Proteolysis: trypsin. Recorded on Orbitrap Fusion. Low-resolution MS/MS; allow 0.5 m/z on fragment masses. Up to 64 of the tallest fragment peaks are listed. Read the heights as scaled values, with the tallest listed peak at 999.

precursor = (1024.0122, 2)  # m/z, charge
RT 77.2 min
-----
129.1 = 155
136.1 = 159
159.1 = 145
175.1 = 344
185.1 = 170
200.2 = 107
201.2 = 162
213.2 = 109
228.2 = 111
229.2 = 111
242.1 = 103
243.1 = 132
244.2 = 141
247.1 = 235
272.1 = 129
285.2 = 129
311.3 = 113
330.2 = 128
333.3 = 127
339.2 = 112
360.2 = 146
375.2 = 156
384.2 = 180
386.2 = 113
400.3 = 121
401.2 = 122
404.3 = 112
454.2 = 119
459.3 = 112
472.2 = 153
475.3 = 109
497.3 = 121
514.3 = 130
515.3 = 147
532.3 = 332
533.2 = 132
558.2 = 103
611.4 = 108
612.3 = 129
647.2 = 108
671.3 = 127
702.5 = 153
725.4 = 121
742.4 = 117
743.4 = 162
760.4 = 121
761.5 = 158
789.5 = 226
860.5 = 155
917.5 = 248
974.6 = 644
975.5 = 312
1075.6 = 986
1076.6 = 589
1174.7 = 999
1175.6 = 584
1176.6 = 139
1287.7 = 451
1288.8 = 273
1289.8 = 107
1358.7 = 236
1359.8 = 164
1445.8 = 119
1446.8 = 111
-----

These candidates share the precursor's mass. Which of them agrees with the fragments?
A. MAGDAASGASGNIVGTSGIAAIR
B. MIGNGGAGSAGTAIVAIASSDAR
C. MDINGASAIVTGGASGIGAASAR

C: MDINGASAIVTGGASGIGAASAR.

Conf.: 99%
Ions assigned:
ion	m/z
y1	175.1
y2-H2O	228.2
y2-NH3 or b2-H2O	229.2
b2	247.1
y3	333.3
b3	360.2
y4	404.3
y11++	459.3
y5	475.3
b5-NH3 or y6-H2O	514.3
y6-NH3	515.3
y6	532.3
y6 M+1	533.2
b7-H2O	671.3
y8	702.5
b8-H2O	742.4
b8-NH3	743.4
b8	760.4
y9	789.5
y10	860.5
y11	917.5
y12	974.6
y12 M+1	975.5
y13	1075.6
y13 M+1	1076.6
y14	1174.7
y14 M+1	1175.6
y15	1287.7
y15 M+1	1288.8
y16	1358.7
y16 M+1	1359.8
y17	1445.8
y17 M+1	1446.8